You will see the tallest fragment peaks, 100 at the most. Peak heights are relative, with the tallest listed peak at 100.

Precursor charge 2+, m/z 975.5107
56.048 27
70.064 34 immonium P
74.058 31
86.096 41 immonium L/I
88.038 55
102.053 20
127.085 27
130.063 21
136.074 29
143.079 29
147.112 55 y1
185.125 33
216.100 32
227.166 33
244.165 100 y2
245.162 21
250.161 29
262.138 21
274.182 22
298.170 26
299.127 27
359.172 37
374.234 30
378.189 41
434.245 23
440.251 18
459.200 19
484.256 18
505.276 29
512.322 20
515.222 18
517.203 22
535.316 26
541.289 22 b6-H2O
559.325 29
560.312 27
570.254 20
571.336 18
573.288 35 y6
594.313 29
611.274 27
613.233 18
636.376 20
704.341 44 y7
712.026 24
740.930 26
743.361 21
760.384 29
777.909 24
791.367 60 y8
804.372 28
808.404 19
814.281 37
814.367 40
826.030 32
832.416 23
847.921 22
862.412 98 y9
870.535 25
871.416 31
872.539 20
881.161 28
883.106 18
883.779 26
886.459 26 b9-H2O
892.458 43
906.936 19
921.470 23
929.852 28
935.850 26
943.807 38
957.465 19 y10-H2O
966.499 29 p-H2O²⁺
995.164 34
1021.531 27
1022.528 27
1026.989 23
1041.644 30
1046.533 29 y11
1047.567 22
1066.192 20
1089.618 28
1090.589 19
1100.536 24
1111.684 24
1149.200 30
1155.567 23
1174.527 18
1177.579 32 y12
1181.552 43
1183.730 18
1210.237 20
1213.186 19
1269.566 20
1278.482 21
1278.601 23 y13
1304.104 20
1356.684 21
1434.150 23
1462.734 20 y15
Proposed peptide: TTLTAALTMALASMGNSAPK
Certainty: 99%
Formula: C82H144N22O28S2
Explained intensity: 23%
Cleavages seen: 10 of 19
Protein match: Elongation factor Tu (L484_001831, W9S434)
Residues: 98-117
Neutral mass: 1949.007 Da

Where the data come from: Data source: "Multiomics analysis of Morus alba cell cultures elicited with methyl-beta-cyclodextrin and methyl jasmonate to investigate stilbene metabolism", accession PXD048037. Sample species: Morus alba. Experimental condition: material: suspension culture cells; extract: total protein, phenol extraction, tryptic digest. The peptides come from proteins digested with trypsin. Instrument and fragmentation method: 6550 iFunnel Q-TOF LC/MS, CID.